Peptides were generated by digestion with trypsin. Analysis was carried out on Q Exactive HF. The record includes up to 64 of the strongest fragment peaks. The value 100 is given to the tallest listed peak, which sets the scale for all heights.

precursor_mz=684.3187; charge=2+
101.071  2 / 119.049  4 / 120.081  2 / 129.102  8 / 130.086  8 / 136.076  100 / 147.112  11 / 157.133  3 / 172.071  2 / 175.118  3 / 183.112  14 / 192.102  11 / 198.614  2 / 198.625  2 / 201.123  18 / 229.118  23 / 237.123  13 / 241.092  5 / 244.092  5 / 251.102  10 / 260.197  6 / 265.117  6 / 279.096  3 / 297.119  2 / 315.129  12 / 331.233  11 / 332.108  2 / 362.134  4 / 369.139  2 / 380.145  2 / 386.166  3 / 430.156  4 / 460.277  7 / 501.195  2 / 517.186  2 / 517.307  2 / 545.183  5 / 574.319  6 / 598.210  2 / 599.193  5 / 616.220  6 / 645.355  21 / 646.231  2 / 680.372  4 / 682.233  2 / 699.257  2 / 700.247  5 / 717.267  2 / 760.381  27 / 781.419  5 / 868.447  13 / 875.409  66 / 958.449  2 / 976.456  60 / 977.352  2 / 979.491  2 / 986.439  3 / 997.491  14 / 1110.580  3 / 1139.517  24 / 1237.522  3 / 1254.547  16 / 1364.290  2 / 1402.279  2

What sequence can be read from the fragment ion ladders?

With m/z 684.3187 and charge 2+, the precursor has a neutral mass of 1366.623 Da.

y series, C-terminal residue first, counted from water plus a proton (19.018):
y1 147.112: +128.094 = K
y2 260.197: +113.085 = L/I
y3 331.233: +71.036 = A
y4 460.277: +129.044 = E
y5 574.319: +114.042 = N
y6 645.355: +71.036 = A
y7 760.381: +115.026 = D
y8 875.409: +115.028 = D
y9 976.456: +101.047 = T
y10 1139.517: +163.061 = Y
y11 1254.547: +115.030 = D
What remains between the final y ion and the whole peptide (MH+)? 113.08 = L/I

Result: LDYTDDANEAIK, 1366.625 Da (calculated). Caveat: nothing in these steps tells L from I.

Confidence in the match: 99%
Ion assignments:
129.102: y1-H2O
130.086: y1-NH3
136.076: imm. Y
147.112: y1
201.123: a2
229.118: b2
237.123: int. YT-CO
244.092: int. NE
251.102: int. DY-CO
260.197: y2
265.117: int. YT
279.096: int. DY
297.119: int. ANE-H2O
315.129: int. ANE
331.233: y3
332.108: int. TDD
362.134: int. DYT-H2O
380.145: int. DYT
386.166: int. ANEA
430.156: int. DANE
460.277: y4
574.319: y5
645.355: y6
760.381: y7
875.409: y8
958.449: y9-H2O
976.456: y9
1139.517: y10
1237.522: y11-NH3
1254.547: y11